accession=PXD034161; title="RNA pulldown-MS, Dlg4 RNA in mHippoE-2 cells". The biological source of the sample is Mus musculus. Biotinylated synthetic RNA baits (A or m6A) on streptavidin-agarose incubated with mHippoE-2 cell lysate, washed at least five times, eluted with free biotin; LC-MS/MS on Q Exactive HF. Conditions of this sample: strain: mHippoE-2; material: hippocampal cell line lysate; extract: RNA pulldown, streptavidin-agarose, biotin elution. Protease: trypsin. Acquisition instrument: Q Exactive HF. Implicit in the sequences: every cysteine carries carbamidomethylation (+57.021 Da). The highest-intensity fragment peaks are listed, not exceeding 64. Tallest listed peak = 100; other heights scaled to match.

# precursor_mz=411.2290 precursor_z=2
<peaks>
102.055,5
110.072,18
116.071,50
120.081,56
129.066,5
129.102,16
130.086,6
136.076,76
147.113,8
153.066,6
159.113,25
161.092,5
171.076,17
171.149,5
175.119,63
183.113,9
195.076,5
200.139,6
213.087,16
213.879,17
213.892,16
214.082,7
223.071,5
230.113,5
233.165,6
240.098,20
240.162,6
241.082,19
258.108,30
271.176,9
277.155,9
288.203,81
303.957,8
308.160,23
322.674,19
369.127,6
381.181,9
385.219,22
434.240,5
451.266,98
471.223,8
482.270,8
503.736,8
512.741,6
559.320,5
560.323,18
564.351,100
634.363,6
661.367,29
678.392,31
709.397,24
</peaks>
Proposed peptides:
#1 AGEIIYR (fair)
#2 AGEIYIR (speculative)
These differ by one swap of neighbours.
Assignments (first sequence):
y4	564.351
y3	451.266
imm Y	136.076
y1	175.119
b3	258.108
b3-H2O	240.098
imm E	102.055
a3	230.113
b2	129.066
y3-NH3	434.240